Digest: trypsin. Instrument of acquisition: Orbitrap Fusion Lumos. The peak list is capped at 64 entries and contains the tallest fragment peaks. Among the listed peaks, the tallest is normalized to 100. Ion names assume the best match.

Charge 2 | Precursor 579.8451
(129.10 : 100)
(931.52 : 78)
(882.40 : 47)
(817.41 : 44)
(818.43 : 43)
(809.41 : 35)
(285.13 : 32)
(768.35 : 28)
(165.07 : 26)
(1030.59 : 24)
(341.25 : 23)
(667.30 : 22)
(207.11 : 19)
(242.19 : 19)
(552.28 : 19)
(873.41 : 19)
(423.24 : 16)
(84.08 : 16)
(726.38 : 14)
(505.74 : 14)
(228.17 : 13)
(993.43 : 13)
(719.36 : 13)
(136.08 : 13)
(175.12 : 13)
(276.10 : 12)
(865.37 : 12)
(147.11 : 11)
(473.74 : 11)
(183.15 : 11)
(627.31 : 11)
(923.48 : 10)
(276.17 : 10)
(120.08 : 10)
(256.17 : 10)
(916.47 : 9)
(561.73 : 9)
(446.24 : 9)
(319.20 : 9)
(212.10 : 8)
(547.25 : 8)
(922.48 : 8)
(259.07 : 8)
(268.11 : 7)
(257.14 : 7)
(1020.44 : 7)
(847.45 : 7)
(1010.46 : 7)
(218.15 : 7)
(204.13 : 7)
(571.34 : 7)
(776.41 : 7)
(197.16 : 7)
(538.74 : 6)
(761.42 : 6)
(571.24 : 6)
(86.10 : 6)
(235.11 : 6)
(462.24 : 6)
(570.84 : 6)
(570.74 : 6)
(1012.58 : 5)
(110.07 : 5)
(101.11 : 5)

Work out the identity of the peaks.
147.11 [y1], 218.15 [y2], 319.20 [y3], 761.42 [y7], 818.43 [y8], 931.52 [y9], 1030.59 [y10], 228.17 [b2], 341.25 [b3], 1012.58 [b10], 129.10 [y1-H2O], 101.11 [a1], 570.84 [prec-H2O++], 84.08 [imm(K-NH3)], 86.10 [imm(L/I)], 571.34 [prec-H2O++ isotope]

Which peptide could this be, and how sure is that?
KVIGTNNLTAK (prob. 0.99)